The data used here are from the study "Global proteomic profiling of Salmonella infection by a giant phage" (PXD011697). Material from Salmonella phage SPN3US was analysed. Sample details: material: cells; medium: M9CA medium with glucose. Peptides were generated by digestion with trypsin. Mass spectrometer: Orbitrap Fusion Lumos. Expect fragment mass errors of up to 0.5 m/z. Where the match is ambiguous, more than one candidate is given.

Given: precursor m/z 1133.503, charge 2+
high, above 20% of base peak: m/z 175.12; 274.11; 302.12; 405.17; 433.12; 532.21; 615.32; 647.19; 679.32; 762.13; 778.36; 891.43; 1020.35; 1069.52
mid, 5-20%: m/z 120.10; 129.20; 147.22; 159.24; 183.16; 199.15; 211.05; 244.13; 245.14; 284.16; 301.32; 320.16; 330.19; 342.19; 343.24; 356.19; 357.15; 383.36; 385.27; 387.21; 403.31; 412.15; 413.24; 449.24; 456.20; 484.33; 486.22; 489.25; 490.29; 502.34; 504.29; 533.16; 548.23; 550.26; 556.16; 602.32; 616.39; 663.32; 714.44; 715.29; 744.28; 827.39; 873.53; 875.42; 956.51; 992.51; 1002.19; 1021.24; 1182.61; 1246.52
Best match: (+26.02)-C(+57.02)DMVDDEELLELVEM(+15.99)EVR (90%)
Mods: an acetaldehyde adduct on the N-terminus, carbamidomethylation on C1 and oxidation on M15
Calculated mass: 2264.9851 Da
Cleavages seen: 13 of 17
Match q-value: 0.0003
Peak labels: 175.12 y(1); 403.31 y(3); 550.26 y(4); 679.32 y(5); 778.36 y(6); 891.43 y(7); 302.12 b(2); 433.12 b(3); 532.21 b(4); 647.19 b(5); 762.13 b(6); 1020.35 b(8); 1246.52 b(10); 385.27 y(3)-18; 873.53 y(7)-18; 284.16 b(2)-18; 744.28 b(6)-18; 1002.19 b(8)-18; 405.17 a(3); 504.29 a(4); 274.11 a(2) or y(2); 1021.24 b(8) 13C